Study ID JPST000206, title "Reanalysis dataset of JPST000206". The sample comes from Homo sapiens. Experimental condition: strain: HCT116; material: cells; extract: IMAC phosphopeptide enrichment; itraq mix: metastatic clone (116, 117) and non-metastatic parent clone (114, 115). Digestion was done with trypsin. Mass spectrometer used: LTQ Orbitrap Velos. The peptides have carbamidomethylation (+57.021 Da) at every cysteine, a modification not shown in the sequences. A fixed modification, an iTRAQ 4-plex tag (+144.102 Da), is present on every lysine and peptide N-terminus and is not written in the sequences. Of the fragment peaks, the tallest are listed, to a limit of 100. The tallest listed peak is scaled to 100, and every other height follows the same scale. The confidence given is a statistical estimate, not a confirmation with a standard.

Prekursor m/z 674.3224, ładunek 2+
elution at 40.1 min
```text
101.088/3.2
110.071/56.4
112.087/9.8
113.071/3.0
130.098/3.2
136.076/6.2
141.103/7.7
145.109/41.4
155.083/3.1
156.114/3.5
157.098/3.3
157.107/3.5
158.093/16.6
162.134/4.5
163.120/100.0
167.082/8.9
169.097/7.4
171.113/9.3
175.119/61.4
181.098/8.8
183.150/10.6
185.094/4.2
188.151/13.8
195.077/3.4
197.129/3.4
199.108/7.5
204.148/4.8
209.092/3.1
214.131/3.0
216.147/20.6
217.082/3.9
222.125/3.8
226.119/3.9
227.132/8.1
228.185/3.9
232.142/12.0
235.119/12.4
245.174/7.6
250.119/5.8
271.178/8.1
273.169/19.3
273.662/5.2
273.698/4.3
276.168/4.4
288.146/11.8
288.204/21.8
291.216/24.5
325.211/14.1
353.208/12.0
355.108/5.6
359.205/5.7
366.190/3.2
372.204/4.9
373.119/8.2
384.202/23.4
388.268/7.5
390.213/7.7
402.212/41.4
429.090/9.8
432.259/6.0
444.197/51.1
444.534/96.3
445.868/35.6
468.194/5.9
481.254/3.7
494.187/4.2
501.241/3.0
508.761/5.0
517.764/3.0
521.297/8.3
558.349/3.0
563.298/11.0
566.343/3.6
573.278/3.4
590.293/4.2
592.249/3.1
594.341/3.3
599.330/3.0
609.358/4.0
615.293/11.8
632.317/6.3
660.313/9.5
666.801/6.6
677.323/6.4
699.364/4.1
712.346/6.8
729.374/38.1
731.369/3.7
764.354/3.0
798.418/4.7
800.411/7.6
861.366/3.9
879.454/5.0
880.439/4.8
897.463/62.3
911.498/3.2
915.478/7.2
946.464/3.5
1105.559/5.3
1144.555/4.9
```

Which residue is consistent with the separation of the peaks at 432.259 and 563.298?
The spacing of 131.039 matches methionine (M), whose residue mass is 131.040.

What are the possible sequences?
AHPAPS(+79.97)MGSLR
ID confidence: secure, 98%

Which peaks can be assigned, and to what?
897.463 (y9-H3PO4) | 175.119 (y1) | 110.071 (immonium H) | 145.109 (intact tag) | 729.374 (y7-H3PO4) | 288.204 (y2) | 216.147 (b1) | 158.093 (y1-NH3) | 325.211 (a2) | 188.151 (a1) | 353.208 (b2) | 563.298 (y5) | 112.087 (immonium R-NH3) | 521.297 (b4) | 271.178 (y2-NH3) | 800.411 (y8-H3PO4) | 632.317 (y6-H3PO4) | 432.259 (y4) | 157.107 (y1-H2O) | 517.764 (y10-H3PO4++)